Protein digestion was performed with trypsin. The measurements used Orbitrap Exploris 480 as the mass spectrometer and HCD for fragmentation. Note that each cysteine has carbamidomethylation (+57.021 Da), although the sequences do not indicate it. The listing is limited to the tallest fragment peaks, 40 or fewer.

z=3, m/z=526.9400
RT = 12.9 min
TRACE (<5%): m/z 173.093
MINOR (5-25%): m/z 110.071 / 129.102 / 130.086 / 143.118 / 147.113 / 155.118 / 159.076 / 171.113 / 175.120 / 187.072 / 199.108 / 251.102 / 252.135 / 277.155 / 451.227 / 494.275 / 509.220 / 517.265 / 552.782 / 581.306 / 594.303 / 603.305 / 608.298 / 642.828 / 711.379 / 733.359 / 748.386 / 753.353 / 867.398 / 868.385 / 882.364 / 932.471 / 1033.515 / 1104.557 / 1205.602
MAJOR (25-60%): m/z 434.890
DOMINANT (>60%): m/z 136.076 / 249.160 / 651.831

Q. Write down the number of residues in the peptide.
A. Residues: 14.

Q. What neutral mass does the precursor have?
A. Multiplying (m/z − 1.00728) by 3 gives a neutral mass of 1577.798 Da.

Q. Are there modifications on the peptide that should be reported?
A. No, there is none to report.

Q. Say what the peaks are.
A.
m/z 129.102: y1-18
m/z 130.086: y1-17
m/z 136.076: Y immonium
m/z 147.113: y1
m/z 159.076: int. TG
m/z 171.113: int. PT-28
m/z 173.093: int. TA
m/z 187.072: int. GE
m/z 199.108: int. PT
m/z 249.160: a2
m/z 277.155: b2
m/z 434.890: y12^3+
m/z 517.265: y9^2+
m/z 552.782: y10^2+
m/z 594.303: y11-18^2+
m/z 603.305: y11^2+
m/z 642.828: y12-18^2+
m/z 651.831: y12^2+
m/z 733.359: y13^2+
m/z 932.471: y8
m/z 1033.515: y9
m/z 1104.557: y10
m/z 1205.602: y11

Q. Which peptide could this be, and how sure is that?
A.
  IYPTATGEKEENVK, 99%